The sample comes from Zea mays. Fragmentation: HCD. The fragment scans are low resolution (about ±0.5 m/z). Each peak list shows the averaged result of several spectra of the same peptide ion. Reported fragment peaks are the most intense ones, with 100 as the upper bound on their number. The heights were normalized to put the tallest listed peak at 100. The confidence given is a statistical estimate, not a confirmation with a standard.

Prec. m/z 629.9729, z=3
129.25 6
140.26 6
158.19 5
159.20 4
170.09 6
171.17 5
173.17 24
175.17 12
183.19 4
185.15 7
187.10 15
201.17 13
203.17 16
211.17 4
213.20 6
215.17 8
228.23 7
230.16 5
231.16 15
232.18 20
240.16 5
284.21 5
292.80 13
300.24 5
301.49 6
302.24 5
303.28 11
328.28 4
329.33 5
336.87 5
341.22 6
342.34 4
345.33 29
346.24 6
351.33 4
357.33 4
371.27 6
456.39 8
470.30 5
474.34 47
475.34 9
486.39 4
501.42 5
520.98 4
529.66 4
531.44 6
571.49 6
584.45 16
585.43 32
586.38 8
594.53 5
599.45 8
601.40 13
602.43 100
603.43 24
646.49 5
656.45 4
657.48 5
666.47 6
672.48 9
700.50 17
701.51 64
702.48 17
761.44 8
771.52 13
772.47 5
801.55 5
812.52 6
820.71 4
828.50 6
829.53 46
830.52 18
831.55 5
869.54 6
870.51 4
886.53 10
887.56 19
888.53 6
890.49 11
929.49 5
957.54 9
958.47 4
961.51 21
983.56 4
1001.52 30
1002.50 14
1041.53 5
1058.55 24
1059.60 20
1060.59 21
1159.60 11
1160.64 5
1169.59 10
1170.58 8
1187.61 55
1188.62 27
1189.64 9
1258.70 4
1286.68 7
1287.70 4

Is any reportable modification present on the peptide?
No modifications to list.

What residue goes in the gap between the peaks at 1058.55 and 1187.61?
Observed 129.06, residue mass 129.04, matched to glutamate (E).

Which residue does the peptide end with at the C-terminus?
R = arginine.

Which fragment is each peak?
158.19 = y1-NH3; 173.17 = y3++; 175.17 = y1; 203.17 = a2; 213.20 = b2-H2O; 215.17 = y2-NH3; 231.16 = b2; 232.18 = y2; 328.28 = y3-NH3; 345.33 = y3; 456.39 = y4-H2O; 474.34 = y4; 475.34 = y4 isotope; 486.39 = b4; 501.42 = b9++; 584.45 = y5-H2O or b5-NH3; 585.43 = b11-H2O++ or y5-NH3; 594.53 = b11++; 601.40 = b5; 602.43 = y5; 603.43 = y5 isotope; 672.48 = a6; 700.50 = b6; 701.51 = y6; 702.48 = y6 isotope; 829.53 = b7 or y15++; 830.52 = y7; 831.55 = y7 isotope; 886.53 = b8; 887.56 = y8; 888.53 = y8 isotope; 983.56 = b9-H2O; 1001.52 = b9; 1058.55 = b10; 1169.59 = b11-H2O; 1170.58 = b11-H2O isotope; 1187.61 = b11; 1286.68 = b12

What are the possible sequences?
TEVRDVEGDGEVQELGR - 0.99

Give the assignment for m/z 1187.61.
m/z 1187.61 is b11: the first 11 residues (TEVRDVEGDGE), charge 1+.

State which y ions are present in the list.
y1, y2, y3, y4, y5, y6, y7 and y8.

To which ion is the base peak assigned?
Ion: y5. m/z: 602.43. Corresponds to the last 5 residues (QELGR), charge 1+.